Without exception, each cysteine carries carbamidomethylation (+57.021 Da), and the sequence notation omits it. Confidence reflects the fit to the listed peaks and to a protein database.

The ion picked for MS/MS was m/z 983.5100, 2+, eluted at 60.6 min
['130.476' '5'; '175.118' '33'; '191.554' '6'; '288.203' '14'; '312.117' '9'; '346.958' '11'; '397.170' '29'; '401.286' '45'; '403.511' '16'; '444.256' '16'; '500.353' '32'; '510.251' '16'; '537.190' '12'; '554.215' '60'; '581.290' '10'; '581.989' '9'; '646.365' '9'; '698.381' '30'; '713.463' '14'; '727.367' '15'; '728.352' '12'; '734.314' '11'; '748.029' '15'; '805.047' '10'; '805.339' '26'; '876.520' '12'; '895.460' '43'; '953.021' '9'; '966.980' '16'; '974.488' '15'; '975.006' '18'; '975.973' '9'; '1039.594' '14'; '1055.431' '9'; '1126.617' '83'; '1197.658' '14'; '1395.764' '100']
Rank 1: QAEQNPTASYYNVVLLR [0.90]
Elemental formula: C87H136N24O28
Theoretical neutral mass: 1964.9956 Da
Precursor mass error: +5.0 ppm
Intensity explained: 59%
Bonds covered: 10 of 16
From protein: F-BAR domain only protein 1 (FCHO1, O14526)
Location: 724-740
Measured neutral mass: 1965.005 Da
Order not fixed by the main ion series: Q1-N5, P6-T7, N12-V13
Peaks accounted for:
['130.476' '5' = unknown; '175.118' '33' = y1; '191.554' '6' = unknown; '288.203' '14' = y2; '312.117' '9' = b3-NH3; '346.958' '11' = unknown; '397.170' '29' = unknown; '401.286' '45' = y3; '403.511' '16' = unknown; '444.256' '16' = unknown; '500.353' '32' = y4; '510.251' '16' = unknown; '537.190' '12' = unknown; '554.215' '60' = b5-NH3; '581.290' '10' = unknown; '581.989' '9' = unknown; '646.365' '9' = unknown; '698.381' '30' = y12 2+; '713.463' '14' = y6; '727.367' '15' = unknown; '728.352' '12' = unknown; '734.314' '11' = unknown; '748.029' '15' = unknown; '805.047' '10' = unknown; '805.339' '26' = unknown; '876.520' '12' = y7; '895.460' '43' = unknown; '953.021' '9' = unknown; '966.980' '16' = unknown; '974.488' '15' = parent-H2O 2+; '975.006' '18' = unknown; '975.973' '9' = unknown; '1039.594' '14' = y8; '1055.431' '9' = unknown; '1126.617' '83' = y9; '1197.658' '14' = y10; '1395.764' '100' = y12]

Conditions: Species: Homo sapiens. Peptides were produced with trypsin as the protease. Fragmentation technique: HCD.